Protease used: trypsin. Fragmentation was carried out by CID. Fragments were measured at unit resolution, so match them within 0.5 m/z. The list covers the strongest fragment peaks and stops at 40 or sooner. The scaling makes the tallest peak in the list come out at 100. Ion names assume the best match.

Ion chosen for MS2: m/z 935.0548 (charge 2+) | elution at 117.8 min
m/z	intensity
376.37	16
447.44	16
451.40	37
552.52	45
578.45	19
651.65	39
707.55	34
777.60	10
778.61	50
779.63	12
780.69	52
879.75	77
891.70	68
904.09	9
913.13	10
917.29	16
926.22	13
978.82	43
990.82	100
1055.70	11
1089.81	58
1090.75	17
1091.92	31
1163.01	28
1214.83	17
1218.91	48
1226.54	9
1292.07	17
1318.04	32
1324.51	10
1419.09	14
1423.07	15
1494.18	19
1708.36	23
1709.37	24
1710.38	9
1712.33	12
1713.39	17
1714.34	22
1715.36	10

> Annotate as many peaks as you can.
y1 +K[+304.2071] 451.40
y2 +T 552.52
y3 +V 651.65
y4 +E 780.69
y5 +V 879.75
y6 +V 978.82
y7 +L 1091.92
y8 +A 1163.01
y9 +E 1292.07
y10 +M 1423.07
y11 +A 1494.18
b1 +[+304.2071]-A 376.37
b2 +A 447.44
b3 +M 578.45
b4 +E 707.55
b5 +A 778.61
b6 +L 891.70
b7 +V 990.82
b8 +V 1089.81
b9 +E 1218.91
b10 +V 1318.04
b11 +T 1419.09
parent-18^2 926.22
b5 iso1 779.63
b8 iso1 1090.75

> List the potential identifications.
[+304.2071]-AAMEALVVEVTK[+304.2071]
Confidence: 0.99

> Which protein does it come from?
ATP-dependent RNA helicase A (DHX9, Q08211), residues 1105 to 1116.